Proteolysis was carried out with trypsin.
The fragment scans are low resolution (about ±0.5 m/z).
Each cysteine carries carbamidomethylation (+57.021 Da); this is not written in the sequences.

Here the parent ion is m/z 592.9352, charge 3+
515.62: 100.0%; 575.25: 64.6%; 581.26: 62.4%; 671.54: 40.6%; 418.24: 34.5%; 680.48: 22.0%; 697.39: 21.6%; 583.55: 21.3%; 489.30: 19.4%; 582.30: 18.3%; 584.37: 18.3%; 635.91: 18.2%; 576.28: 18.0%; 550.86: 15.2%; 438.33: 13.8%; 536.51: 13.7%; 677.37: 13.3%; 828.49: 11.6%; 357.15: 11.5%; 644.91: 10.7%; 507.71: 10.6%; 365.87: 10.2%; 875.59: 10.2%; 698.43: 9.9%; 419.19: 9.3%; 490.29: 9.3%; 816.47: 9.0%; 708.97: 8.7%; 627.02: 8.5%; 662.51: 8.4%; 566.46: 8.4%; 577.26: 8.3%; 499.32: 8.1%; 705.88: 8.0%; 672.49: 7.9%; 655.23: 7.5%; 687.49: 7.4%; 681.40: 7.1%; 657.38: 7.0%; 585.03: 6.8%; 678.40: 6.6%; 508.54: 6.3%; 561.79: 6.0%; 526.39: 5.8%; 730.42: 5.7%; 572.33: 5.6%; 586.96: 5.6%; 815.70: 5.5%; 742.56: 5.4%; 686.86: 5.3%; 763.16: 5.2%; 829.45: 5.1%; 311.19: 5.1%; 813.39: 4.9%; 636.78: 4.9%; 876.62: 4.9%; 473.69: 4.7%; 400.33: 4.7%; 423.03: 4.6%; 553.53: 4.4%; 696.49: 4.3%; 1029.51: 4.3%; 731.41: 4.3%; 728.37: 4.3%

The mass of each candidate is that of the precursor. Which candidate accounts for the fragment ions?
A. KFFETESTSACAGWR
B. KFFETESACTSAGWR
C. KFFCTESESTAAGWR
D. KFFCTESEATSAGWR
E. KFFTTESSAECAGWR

D. Matched b and y ions: 7 for A, 10 for B, 11 for C, 13 for D and 9 for E.

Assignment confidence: confident, 99%
Identified fragments: 365.87 = y7-H2O²⁺, 400.33 = y3-H2O, 418.24 = y3, 419.19 = y3+i, 489.30 = y4, 515.62 = b8²⁺, 550.86 = b9²⁺, 576.28 = y5, 577.26 = y5+i, 635.91 = b11-H2O²⁺, 644.91 = b11²⁺, 671.54 = b12-H2O²⁺, 677.37 = y6, 678.40 = y6+i, 680.48 = b12²⁺, 708.97 = b13²⁺, 730.42 = y7-H2O, 813.39 = b6, 1029.51 = b8